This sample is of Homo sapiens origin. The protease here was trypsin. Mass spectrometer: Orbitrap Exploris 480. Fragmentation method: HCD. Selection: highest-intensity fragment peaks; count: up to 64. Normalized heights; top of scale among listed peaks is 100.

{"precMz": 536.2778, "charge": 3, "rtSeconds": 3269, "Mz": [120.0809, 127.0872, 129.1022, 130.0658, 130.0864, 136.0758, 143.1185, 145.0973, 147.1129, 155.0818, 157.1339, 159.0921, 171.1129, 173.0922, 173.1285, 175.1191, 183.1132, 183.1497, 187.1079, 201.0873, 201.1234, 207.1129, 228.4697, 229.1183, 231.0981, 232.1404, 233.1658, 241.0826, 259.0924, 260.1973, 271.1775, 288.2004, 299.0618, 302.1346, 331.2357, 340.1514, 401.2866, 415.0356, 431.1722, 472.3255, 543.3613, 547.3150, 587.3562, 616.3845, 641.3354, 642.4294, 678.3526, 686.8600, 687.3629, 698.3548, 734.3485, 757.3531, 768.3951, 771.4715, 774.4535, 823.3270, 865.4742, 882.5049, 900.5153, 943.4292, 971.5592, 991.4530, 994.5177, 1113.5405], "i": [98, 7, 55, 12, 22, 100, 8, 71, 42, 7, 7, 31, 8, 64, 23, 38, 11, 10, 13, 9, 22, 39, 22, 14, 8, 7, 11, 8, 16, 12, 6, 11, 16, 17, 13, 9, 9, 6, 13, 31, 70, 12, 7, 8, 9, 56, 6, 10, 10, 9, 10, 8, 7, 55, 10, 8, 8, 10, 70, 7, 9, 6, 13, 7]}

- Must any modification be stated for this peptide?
  No, there is none to report.

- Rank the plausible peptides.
  AYDRVEQEWVAIK
Estimated probability: 99%
Alternatives: nothing close

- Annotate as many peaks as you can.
  129.1022 is y1-H2O, 130.0864 is y1-NH3, 136.0758 is imm. Y, 147.1129 is y1, 159.0921 is imm. W, 207.1129 is a2, 260.1973 is y2, 331.2357 is y3, 616.3845 is y5, 678.3526 is y11-NH3++, 686.8600 is y11++, 687.3629 is y11++ isotope, 734.3485 is b6, 768.3951 is y12++, 991.4530 is b8
Apparently also in the isolation window: TAEEVAALIR/2 at m/z 536.80, with 173.0922 is b2, 175.1191 is y1, 302.1346 is b3, 401.2866 is y3, 472.3255 is y4, 543.3613 is y5, 642.4294 is y6, 771.4715 is y7, 900.5153 is y8, 971.5592 is y9